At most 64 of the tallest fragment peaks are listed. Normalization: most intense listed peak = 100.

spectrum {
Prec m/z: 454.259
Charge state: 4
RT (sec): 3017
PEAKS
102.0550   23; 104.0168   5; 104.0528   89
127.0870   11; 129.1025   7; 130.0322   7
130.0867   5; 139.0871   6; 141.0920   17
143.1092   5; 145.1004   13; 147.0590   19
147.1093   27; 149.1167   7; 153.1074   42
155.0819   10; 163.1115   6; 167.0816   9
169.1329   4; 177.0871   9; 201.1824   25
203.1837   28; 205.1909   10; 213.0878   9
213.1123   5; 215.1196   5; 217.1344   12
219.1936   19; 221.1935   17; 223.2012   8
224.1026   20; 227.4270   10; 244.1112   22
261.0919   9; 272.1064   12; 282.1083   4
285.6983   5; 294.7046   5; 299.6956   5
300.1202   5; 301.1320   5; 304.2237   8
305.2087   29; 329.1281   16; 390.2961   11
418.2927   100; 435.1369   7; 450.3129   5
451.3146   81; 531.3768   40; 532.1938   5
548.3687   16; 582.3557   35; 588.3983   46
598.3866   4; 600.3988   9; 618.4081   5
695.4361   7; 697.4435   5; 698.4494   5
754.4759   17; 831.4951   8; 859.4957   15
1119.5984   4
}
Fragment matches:
y1 +K[+304.2054] 451.31
y2 +M 582.36
y3 +I 695.44
b1 +[+304.2054]-L 418.29
b2 +L 531.38
b3 +G 588.40
b5 +PC[+71.0371] 859.50
a1 390.30
a5 831.50
int(GP-CO) 127.09
int(GP) 155.08
int(PC[+71.0371]-CO) 244.11
int(PC[+71.0371]) 272.11
int(GPC[+71.0371]) 329.13
int(C[+71.0371]ME) 435.14
Imm-E 102.06
Imm-M 104.05
whole tag 305.21
Sequence: [+304.2054]-LLGPC[+71.0371]MEIMK[+304.2054] - 75%
Observed mass: 1813.007 Da

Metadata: Organism: Capra hircus. Experimental condition: strain: Anhui white goat; material: ovary; itraq mix: prepubertal and pubertal ovaries. Proteins were subjected to digestion with trypsin. What were the spectra measured on? Q Exactive HF.